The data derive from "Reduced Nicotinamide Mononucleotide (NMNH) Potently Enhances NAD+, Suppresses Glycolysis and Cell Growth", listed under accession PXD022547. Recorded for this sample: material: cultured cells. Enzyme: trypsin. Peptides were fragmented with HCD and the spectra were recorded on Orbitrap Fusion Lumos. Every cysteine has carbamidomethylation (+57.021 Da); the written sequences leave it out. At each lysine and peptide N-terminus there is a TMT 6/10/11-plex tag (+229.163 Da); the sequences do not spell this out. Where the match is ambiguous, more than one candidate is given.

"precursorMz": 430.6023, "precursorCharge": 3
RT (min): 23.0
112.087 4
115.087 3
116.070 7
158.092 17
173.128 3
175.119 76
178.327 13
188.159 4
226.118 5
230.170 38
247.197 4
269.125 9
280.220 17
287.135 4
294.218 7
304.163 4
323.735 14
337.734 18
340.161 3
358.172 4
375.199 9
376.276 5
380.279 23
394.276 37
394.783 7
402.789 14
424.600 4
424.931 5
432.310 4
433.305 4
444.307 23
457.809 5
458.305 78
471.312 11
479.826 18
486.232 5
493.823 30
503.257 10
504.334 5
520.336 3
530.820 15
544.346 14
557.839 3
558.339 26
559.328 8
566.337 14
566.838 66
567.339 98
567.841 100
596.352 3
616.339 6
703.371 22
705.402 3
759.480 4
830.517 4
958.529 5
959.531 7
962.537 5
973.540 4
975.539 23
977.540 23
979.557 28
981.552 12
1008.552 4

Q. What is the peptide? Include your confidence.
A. KSLQAER
Match probability: 0.99

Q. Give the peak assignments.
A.
imm. R-NH3	112.087
y1-NH3	158.092
y1	175.119
tag ion	230.170
y2-NH3	287.135
b1++	294.218
y2	304.163
b2++	337.734
y3-NH3	358.172
y3	375.199
b3++	394.276
precursor-H2O+++	424.600
precursor-NH3+++	424.931
b4++	458.305
y4-NH3	486.232
b5++	493.823
y4	503.257
b6++	558.339
y5	616.339
y6	703.371

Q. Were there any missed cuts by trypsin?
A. 1 missed, following K1.

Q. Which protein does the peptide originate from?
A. Arginine--tRNA ligase, cytoplasmic (RARS1, P54136), residues 60 to 66.